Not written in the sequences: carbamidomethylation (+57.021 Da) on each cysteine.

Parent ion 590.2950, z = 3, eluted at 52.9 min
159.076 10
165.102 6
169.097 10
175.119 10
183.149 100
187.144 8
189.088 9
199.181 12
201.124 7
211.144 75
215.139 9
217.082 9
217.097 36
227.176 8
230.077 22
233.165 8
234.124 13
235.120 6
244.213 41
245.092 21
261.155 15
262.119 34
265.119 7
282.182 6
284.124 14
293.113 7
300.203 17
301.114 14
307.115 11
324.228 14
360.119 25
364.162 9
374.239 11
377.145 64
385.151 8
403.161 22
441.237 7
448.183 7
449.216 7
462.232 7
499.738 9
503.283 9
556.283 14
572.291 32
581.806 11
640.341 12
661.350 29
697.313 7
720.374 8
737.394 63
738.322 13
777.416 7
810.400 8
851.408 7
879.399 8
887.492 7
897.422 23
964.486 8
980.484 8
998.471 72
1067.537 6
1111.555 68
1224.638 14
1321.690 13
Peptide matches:
* FNDAPIITCPHELNK	confident, 99%
PTMs: only the fixed ones; Intensity explained: 71%; Bond coverage: 12 of 14; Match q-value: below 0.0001; Protein match: Phosphoribulokinase /uridine kinase family protein (EHI_087540, C4LXT6); Observed mass: 1767.863 Da; Stretches of unproven order: F1-N2, N14-K15
Fragment matches: 169.097 is internal AP, 183.149 is internal PI-CO, 187.144 is internal IT-CO, 199.181 is internal II-CO, 211.144 is internal PI, 215.139 is internal IT, 227.176 is internal II, 230.077 is internal ND, 234.124 is a(2)+, 235.120 is internal PH, 245.092 is b(2)-NH3+, 261.155 is y(2)+, 262.119 is b(2)+, 282.182 is internal API, 284.124 is internal DAP, 301.114 is internal NDA, 324.228 is internal PII, 360.119 is b(3)-NH3+, 364.162 is internal PHE, 374.239 is y(3)+, 377.145 is b(3)+, 448.183 is b(4)+, 449.216 is y(7)++, 499.738 is y(8)++, 503.283 is y(4)+, 556.283 is y(9)++, 640.341 is y(5)+, 661.350 is y(11)++, 720.374 is y(6)-NH3+, 737.394 is y(6)+, 897.422 is y(7)+, 998.471 is y(8)+, 1111.555 is y(9)+, 1224.638 is y(10)+, 1321.690 is y(11)+

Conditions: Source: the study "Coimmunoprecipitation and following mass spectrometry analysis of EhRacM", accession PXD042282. Sample from Entamoeba histolytica HM-1:IMSS. The peptides result from digestion with trypsin. The mass spectrometer used for acquisition was Orbitrap Fusion Lumos.